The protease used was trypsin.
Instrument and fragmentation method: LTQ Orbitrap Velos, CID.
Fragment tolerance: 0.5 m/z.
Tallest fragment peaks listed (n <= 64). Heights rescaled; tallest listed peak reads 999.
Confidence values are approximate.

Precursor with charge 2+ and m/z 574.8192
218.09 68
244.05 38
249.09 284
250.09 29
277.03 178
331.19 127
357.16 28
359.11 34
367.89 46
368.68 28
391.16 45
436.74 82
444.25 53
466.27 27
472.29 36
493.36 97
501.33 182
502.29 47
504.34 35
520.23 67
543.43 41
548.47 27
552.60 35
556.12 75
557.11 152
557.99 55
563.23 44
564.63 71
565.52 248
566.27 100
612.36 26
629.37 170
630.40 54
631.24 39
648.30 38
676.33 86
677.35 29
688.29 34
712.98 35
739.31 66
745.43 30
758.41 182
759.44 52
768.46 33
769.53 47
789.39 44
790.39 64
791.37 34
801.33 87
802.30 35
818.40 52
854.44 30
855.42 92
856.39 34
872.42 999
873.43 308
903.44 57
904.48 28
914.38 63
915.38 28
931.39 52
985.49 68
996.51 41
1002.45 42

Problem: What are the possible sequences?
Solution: YLNEQGIIAK (0.99)

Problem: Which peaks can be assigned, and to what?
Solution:
mz,ion
218.09,y2
249.09,a2
277.03,b2
331.19,y3
391.16,b3
436.74,y8++
444.25,y4
493.36,y9++
501.33,y5
520.23,b4
612.36,y6-NH3
629.37,y6
648.30,b5
688.29,b6-NH3
758.41,y7
759.44,y7 M+1
790.39,a7
801.33,b7-NH3
802.30,b7-NH3 M+1
818.40,b7
854.44,y8-H2O
855.42,y8-NH3
856.39,y8-NH3 M+1
872.42,y8
873.43,y8 M+1
903.44,a8
914.38,b8-NH3
915.38,b8-NH3 M+1
931.39,b8
1002.45,b9

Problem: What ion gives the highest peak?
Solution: m/z: 872.42 | Ion: y8 | Description: the last 8 residues (NEQGIIAK), charge 1+

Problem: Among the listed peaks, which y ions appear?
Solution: y2, y3, y4, y5, y6, y7, y8 and y9.

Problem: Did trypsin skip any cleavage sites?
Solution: None.